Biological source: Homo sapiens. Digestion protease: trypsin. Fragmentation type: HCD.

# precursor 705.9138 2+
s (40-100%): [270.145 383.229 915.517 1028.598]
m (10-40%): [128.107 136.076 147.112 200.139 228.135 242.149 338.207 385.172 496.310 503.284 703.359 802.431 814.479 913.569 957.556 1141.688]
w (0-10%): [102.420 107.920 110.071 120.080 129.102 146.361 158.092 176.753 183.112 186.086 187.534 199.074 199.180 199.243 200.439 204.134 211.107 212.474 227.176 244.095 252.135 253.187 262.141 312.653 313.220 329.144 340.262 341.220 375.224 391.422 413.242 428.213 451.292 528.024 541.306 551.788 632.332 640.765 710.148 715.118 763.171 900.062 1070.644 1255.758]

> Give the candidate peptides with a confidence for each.
[Acetyl]-LNIIIVAEGAIDK
ID confidence: 0.99

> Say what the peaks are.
{"b2": 270.145, "y9": 915.517, "y10": 1028.598, "b3": 383.229, "y8": 802.431, "a1": 128.107, "y7": 703.359, "internal NI": 228.135, "y11": 1141.688, "y5": 503.284, "b4": 496.310, "a2": 242.149, "internal NI-CO": 200.139, "y1": 147.112, "y6": 632.332, "y1-H2O": 129.102, "y2": 262.141, "internal NII": 341.220, "y3": 375.224, "internal III": 340.262, "b2-H2O": 252.135, "internal II": 227.176, "internal IVAE": 413.242, "internal AEGA": 329.144, "internal II-CO": 199.180}